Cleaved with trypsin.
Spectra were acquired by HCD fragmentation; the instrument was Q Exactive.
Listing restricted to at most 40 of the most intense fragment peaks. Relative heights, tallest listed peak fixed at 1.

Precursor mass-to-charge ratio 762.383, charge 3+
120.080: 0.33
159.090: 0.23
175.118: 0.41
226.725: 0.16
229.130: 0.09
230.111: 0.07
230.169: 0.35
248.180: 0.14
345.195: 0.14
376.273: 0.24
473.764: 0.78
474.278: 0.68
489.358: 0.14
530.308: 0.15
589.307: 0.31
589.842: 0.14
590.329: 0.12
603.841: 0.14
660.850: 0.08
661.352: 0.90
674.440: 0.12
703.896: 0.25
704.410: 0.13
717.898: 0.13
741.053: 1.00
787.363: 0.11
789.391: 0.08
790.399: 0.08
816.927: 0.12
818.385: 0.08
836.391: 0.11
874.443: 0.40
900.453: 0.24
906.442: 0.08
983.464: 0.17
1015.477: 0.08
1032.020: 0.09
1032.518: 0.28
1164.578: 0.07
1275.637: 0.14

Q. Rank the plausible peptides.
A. (+229.16)-DEK(+229.16)DLFDIM(+15.99)DDWLR [0.99]

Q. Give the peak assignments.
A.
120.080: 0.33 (immonium F)
159.090: 0.23 (immonium W)
175.118: 0.41 (y1+)
226.725: 0.16 (none)
229.130: 0.09 (y3-NH3++)
230.111: 0.07 (none)
230.169: 0.35 (tag ion)
248.180: 0.14 (none)
345.195: 0.14 (b1+)
376.273: 0.24 (none)
473.764: 0.78 (b4++)
474.278: 0.68 (y3+)
489.358: 0.14 (none)
530.308: 0.15 (b5++)
589.307: 0.31 (y4+)
589.842: 0.14 (none)
590.329: 0.12 (none)
603.841: 0.14 (b6++)
660.850: 0.08 (none)
661.352: 0.90 (b7++)
674.440: 0.12 (none)
703.896: 0.25 (none)
704.410: 0.13 (none)
717.898: 0.13 (b8++)
741.053: 1.00 (prec-CH4SO+++)
787.363: 0.11 (y6-CH4SO+)
789.391: 0.08 (none)
790.399: 0.08 (none)
816.927: 0.12 (none)
818.385: 0.08 (none)
836.391: 0.11 (none)
874.443: 0.40 (none)
900.453: 0.24 (y7-CH4SO+)
906.442: 0.08 (b11++)
983.464: 0.17 (none)
1015.477: 0.08 (y8-CH4SO+)
1032.020: 0.09 (none)
1032.518: 0.28 (none)
1164.578: 0.07 (none)
1275.637: 0.14 (y10-CH4SO+)